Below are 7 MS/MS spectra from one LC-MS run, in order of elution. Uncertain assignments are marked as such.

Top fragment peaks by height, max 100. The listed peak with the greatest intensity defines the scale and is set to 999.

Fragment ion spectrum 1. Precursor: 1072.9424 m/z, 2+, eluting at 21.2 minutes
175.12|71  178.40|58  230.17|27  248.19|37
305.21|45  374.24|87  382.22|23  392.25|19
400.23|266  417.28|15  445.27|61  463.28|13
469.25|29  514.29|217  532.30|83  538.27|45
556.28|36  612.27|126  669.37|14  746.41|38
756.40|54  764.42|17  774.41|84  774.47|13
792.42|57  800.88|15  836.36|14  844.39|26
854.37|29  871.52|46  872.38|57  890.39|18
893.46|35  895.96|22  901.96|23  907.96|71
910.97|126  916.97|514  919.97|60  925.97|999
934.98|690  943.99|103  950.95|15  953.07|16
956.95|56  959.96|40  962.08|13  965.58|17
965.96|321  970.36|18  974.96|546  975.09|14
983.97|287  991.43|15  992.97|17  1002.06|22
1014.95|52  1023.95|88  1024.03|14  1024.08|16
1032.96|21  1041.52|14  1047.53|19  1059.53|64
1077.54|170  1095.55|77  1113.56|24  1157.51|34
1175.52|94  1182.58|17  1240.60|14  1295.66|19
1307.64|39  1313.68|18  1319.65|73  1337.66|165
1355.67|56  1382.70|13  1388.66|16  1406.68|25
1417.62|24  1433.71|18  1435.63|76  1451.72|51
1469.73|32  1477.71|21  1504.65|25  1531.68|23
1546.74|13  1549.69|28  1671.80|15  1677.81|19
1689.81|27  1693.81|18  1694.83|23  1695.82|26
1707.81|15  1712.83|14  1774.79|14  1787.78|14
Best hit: [+304.2071]-S[+79.9663]AS[+79.9663]PYPSHSLSS[+79.9663]PQR (confidence 0.95)
Protein match: Zinc finger CCCH domain-containing protein 13 (ZC3H13, Q5T200)
Explained peaks:
175.12: y1
305.21: cleaved tag
382.22: y3-H2O
400.23: y3
445.27: b2-H3PO4
469.25: y4-H3PO4
556.28: y5-H3PO4
612.27: b3-H3PO4
669.37: y6-H3PO4
756.40: y7-H3PO4
836.36: y7-H2O
854.37: y7
872.38: b5-H3PO4
893.46: y8-H3PO4
970.36: b5
991.43: y8
1023.95: prec-H3PO4++
1077.54: y10-H3PO4
1157.51: y10-H2O
1175.52: y10
1240.60: y11-H3PO4
1337.66: y12-H3PO4
1417.62: y12-H2O
1435.63: y12
1504.65: y13-H3PO4

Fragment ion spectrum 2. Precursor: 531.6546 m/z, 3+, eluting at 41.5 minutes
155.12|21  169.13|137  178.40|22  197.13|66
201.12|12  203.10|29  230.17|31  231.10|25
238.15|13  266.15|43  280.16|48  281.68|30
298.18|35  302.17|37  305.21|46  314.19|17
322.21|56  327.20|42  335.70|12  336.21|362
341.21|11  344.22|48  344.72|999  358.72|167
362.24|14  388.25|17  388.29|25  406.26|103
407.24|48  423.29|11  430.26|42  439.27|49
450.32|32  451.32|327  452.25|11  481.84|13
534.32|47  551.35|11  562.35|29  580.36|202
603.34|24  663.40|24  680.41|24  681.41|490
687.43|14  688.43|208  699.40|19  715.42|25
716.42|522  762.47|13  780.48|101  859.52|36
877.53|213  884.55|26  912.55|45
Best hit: [+304.2071]-TQS[-18.0106]LPVTEK[+304.2071] (confidence 0.90)
Protein match: Anillin (ANLN, Q9NQW6)
Explained peaks:
169.13: int(PV-CO)
197.13: int(PV)
201.12: int(VT)
203.10: int(TE-CO)
231.10: int(TE)
280.16: int(S[-18.0106]LP)
281.68: y2-H2O++
298.18: int(PVT)
305.21: cleaved tag
341.21: y3++
406.26: b1
430.26: y5-H2O++
439.27: y5++
451.32: y1
534.32: b2
562.35: y2-H2O
580.36: y2
603.34: b3
663.40: y3-H2O
681.41: y3
688.43: a4
699.40: b4-NH3
716.42: b4
762.47: y4-H2O
780.48: y4
859.52: y5-H2O
877.53: y5
884.55: a6
912.55: b6

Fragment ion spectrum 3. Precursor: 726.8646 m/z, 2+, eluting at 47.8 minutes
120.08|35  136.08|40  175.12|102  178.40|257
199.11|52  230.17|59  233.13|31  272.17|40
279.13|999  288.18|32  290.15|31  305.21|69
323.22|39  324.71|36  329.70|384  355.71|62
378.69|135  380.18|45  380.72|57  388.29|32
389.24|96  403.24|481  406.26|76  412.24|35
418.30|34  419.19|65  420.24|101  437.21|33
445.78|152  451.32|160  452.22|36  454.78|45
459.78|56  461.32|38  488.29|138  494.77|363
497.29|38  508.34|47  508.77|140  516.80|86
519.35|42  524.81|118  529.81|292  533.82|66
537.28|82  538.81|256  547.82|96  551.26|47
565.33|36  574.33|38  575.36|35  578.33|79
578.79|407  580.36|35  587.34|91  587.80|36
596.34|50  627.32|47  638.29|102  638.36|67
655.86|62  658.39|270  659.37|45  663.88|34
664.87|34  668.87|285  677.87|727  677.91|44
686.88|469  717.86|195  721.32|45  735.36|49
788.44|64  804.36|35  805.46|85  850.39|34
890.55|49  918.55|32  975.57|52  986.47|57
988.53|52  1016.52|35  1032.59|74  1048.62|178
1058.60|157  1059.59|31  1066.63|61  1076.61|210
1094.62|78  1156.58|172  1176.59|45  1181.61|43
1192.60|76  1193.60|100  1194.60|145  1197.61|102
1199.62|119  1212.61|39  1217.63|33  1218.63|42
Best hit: [+304.2071]-RNT[+79.9663]FIGTPY (confidence 0.99)
Cleavage: one end was not made by the enzyme
Explained peaks:
120.08: imm F
136.08: imm Y
199.11: int(TP)
279.13: y2
305.21: cleaved tag
380.18: y3
403.24: b4-H3PO4++
419.19: y4-H2O
452.22: b4++
459.78: b5-H3PO4++
461.32: b1
488.29: b6-H3PO4++
508.77: b5++
537.28: b6++
538.81: b7-H3PO4++
575.36: b2
578.79: b7-H2O++
587.34: b8-H3PO4++
587.80: b7++
627.32: b8-H2O++
658.39: b3-H3PO4
677.87: prec-H3PO4++
717.86: prec-H2O++
805.46: b4-H3PO4
918.55: b5-H3PO4
975.57: b6-H3PO4
988.53: a5
1016.52: b5
1076.61: b7-H3PO4
1156.58: b7-H2O

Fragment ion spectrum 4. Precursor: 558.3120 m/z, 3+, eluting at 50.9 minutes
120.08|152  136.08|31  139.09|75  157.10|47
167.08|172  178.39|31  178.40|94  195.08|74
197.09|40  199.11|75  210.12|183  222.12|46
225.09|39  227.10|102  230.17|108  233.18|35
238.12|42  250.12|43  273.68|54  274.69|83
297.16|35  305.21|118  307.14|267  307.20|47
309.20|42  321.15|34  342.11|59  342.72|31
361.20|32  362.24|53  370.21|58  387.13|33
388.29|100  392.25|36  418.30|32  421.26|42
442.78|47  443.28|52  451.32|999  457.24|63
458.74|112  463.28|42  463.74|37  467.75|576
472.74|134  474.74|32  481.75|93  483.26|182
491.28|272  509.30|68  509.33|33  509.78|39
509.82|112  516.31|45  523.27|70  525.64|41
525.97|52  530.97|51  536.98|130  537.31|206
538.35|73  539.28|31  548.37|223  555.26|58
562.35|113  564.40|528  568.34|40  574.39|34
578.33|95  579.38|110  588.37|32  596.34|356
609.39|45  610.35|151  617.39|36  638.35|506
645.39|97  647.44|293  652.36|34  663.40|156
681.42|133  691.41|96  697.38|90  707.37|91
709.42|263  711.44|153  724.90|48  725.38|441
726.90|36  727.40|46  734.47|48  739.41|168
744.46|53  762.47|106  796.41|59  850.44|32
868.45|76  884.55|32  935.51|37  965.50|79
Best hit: [+304.2071]-GEFSAS[-18.0106]PM[+15.9949]LK[+304.2071] (confidence 0.90)
Protein match: Serine/arginine repetitive matrix protein 2 (SRRM2, Q9UQ35)
Explained peaks:
120.08: imm F
238.12: int(AS[-18.0106]P)
305.21: cleaved tag
362.24: b1
451.32: y1
463.28: a2
491.28: b2
509.78: y7-NH3++
536.98: prec-CH4SO+++
537.31: prec-CH4SO+++ isotope
564.40: y2
610.35: a3
638.35: b3
647.44: y3-CH4SO
697.38: a4
707.37: b4-H2O
711.44: y3
725.38: b4
796.41: b5
884.55: y6-CH4SO

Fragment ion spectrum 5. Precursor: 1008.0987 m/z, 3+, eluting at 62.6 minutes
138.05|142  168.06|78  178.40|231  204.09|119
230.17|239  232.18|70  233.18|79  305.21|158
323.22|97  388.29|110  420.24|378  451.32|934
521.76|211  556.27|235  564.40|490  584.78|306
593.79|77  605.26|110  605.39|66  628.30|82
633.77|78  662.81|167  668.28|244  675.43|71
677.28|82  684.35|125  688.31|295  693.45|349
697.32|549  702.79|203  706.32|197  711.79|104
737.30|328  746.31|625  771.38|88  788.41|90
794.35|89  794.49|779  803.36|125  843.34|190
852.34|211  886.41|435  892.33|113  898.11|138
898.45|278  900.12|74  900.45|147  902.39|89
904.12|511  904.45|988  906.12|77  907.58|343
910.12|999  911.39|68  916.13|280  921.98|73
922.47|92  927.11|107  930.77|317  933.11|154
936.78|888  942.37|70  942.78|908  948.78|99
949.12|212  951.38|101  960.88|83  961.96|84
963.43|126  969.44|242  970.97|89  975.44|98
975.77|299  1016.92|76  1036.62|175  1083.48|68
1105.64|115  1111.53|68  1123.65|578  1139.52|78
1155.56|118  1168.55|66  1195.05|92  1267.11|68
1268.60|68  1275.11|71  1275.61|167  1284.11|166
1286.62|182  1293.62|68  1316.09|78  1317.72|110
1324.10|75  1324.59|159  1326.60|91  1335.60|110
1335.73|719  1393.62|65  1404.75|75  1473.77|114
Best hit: [+304.2071]-DTYSDRS[+79.9663]GSS[+79.9663]S[+79.9663]PDSEITELK[+304.2071] (confidence 0.80) or [+304.2071]-DTYSDRS[+79.9663]GS[+79.9663]SS[+79.9663]PDSEITELK[+304.2071] (confidence 0.20)
Positional isomers that this scan does not fully resolve.
Protein match: CTP synthase 1 (CTPS1, P17812)
Explained peaks for the first candidate:
305.21: cleaved tag
420.24: b1
451.32: y1
521.76: b6++
556.27: b7-H3PO4++
564.40: y2
584.78: b8-H3PO4++
605.26: b7++
628.30: b9-H3PO4++
633.77: b8++
668.28: b9-H2O++
675.43: y3-H2O
677.28: b9++
684.35: b3
693.45: y3
711.79: b10-H3PO4++
771.38: b4
794.49: y4
886.41: b5
907.58: y5
975.44: prec-H3PO4+++
975.77: prec-H3PO4+++ isotope
1036.62: y6
1105.64: y7-H2O
1111.53: b7-H3PO4
1123.65: y7
1168.55: b8-H3PO4
1317.72: y9-H2O
1335.73: y9
1404.75: y10-H3PO4

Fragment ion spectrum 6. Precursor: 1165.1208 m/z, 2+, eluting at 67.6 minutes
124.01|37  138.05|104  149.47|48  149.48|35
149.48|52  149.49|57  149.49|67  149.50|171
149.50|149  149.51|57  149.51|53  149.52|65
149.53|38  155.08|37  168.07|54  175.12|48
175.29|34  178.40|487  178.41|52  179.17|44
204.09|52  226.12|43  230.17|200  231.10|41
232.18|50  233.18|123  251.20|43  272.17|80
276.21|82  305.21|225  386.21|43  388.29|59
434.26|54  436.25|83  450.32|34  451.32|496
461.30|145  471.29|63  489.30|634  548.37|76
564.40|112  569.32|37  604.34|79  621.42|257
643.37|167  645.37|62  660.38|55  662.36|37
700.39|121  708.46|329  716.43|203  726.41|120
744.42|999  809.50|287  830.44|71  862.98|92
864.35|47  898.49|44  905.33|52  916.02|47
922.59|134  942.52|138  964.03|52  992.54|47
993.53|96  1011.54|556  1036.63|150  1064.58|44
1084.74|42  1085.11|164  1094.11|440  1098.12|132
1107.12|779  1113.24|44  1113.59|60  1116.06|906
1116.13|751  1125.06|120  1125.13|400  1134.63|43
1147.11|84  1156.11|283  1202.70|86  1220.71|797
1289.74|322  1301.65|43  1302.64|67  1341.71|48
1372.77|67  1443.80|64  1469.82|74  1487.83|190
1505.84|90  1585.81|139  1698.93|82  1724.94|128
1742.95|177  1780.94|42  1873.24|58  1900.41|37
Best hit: [+304.2071]-PSPGTPTS[+79.9663]PSNLTSGLK[+304.2071] (confidence 0.99)
Protein match: Regulation of nuclear pre-mRNA domain-containing protein 2 (RPRD2, Q5VT52)
Explained peaks:
155.08: int(PG)
305.21: cleaved tag
451.32: y1
461.30: a2
471.29: b2-H2O
489.30: b2
564.40: y2
621.42: y3
643.37: b4
645.37: y10-H3PO4++
708.46: y4
716.43: a5
726.41: b5-H2O
744.42: b5
809.50: y5
922.59: y6
942.52: b7
1011.54: b8-H3PO4
1036.63: y7
1116.13: prec-H3PO4++
1156.11: prec-H2O++
1202.70: y9-H2O
1220.71: y9
1289.74: y10-H3PO4
1487.83: y12-H3PO4
1585.81: y12
1742.95: y15-H3PO4
1780.94: b16-H3PO4

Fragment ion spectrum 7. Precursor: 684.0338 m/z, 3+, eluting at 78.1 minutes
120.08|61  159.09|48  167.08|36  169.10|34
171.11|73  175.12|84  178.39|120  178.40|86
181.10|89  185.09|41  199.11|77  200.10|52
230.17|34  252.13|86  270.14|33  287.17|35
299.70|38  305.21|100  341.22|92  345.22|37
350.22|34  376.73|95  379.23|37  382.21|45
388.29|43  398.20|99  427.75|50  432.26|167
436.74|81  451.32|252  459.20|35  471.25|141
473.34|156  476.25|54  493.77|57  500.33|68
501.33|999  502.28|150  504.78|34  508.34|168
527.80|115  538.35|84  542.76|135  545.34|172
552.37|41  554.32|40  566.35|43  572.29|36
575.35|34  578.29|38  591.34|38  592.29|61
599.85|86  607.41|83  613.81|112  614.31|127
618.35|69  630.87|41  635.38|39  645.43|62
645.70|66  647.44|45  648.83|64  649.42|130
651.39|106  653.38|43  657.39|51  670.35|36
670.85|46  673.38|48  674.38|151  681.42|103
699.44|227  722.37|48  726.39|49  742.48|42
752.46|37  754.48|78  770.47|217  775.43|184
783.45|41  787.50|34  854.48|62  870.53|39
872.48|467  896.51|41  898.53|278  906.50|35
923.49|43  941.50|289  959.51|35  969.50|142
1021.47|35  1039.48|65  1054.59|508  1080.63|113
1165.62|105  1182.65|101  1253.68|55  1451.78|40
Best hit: [+304.2071]-PVPTAQLS[+79.9663]PTEISAVR (confidence 0.99)
Protein match: Nucleolar protein 4-like (NOL4L, Q96MY1)
Explained peaks:
171.11: int(AV)
175.12: y1
181.10: int(PT-H2O)
199.11: int(PT)
200.10: int(AQ)
252.13: int(PTA-H2O)
270.14: int(PTA)
305.21: cleaved tag
345.22: y3
398.20: int(PTAQ)
432.26: y4
436.74: y8++
471.25: y9-H3PO4++
473.34: a2
501.33: b2
527.80: y10-H3PO4++
545.34: y5
674.38: y6
681.42: b4-H2O
699.44: b4
726.39: y14-H3PO4++
742.48: a5
752.46: b5-H2O
770.47: b5
775.43: y7
870.53: a6
872.48: y8
898.53: b6
941.50: y9-H3PO4
1021.47: y9-H2O
1039.48: y9
1054.59: y10-H3PO4
1080.63: b8-H3PO4
1182.65: y11-H3PO4
1253.68: y12-H3PO4
1451.78: y14-H3PO4

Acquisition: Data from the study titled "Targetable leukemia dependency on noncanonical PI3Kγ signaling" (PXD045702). Sampled organism(s): Homo sapiens. Sample conditions: extract: phosphopeptide enrichment (Fe-NTA). Enzyme: trypsin. Peptides were fragmented with HCD and the spectra were recorded on Orbitrap Fusion Lumos.